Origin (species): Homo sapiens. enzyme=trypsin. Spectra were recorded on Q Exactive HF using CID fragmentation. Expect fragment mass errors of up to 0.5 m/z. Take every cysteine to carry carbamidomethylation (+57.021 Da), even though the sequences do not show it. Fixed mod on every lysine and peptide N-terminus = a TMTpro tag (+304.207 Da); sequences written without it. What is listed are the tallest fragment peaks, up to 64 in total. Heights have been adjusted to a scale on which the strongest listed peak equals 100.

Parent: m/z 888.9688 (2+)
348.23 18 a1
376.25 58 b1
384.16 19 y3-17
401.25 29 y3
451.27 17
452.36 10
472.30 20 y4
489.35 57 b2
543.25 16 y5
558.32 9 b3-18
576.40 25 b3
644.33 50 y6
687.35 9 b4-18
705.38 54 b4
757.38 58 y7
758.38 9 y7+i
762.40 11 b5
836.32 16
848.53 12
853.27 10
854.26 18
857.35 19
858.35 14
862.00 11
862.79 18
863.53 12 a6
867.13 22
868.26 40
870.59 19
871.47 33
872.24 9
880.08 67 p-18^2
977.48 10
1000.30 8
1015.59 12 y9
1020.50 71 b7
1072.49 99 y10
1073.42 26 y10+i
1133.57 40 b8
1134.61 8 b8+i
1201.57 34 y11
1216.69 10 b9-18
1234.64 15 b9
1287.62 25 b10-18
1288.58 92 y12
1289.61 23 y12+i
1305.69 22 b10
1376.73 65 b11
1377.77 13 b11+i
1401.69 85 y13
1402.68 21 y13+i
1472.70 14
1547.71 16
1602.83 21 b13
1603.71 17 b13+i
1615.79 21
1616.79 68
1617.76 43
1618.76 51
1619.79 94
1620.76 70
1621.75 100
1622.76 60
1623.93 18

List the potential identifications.
ALSEGEEITAAPER (0.99)